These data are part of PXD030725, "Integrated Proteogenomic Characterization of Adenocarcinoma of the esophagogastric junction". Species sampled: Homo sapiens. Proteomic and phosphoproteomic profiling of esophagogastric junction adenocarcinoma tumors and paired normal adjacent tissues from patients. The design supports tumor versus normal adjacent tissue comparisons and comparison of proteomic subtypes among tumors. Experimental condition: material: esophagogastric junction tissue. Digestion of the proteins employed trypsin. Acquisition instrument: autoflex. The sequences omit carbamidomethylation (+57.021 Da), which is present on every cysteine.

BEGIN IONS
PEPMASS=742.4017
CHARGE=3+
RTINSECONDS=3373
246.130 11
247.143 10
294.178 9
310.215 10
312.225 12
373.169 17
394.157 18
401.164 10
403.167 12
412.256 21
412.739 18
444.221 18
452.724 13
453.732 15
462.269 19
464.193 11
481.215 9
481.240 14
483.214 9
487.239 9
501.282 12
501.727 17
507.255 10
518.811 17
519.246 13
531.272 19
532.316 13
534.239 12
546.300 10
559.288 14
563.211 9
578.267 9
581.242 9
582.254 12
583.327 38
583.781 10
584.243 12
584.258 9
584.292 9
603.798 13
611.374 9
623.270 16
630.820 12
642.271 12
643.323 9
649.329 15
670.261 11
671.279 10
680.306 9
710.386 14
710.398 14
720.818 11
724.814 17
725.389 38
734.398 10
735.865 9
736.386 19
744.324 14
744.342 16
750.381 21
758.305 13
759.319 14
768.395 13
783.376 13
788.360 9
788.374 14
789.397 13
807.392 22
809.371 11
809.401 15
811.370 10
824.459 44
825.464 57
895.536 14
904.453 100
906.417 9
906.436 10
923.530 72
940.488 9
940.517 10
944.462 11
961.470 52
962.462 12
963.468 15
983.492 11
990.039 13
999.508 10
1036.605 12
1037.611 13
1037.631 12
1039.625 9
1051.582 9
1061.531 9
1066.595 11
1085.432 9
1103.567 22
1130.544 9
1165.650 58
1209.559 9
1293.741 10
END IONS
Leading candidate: AALRPTDVVLEVGPGTGNMTVK, good
Modifications: none
Chemical formula: C96H165N27O31S
Calculated mass: 2224.1886 Da
Bond coverage: 11 of 21
Source protein: Dimethyladenosine transferase (DIMT1, Q9UNQ2)
Protein positions: 52-73
Organism: Homo sapiens
Measured neutral mass: 2224.183 Da
Peak identities:
ion	m/z
y(9)	904.45
b(9)	923.53
b(11)	1165.65
y(10)	961.47
b(8)	824.46
b(11)^2	583.33
b(7)	725.39
y(8)	807.39
b(4)	412.26
y(7)	750.38
b(9)^2	462.27
p-H2O^3	736.39
b(8)^2	412.74
y(9)-NH3^2	444.22
b(10)^2	518.81
y(6)	649.33
a(9)	895.54
y(10)^2	481.24
b(10)+i	1037.61
y(8)-H2O	789.40
y(9)^2	452.72
int VVL	312.23
b(10)	1036.61
y(10)-NH3	944.46
y(13)-NH3^2	643.32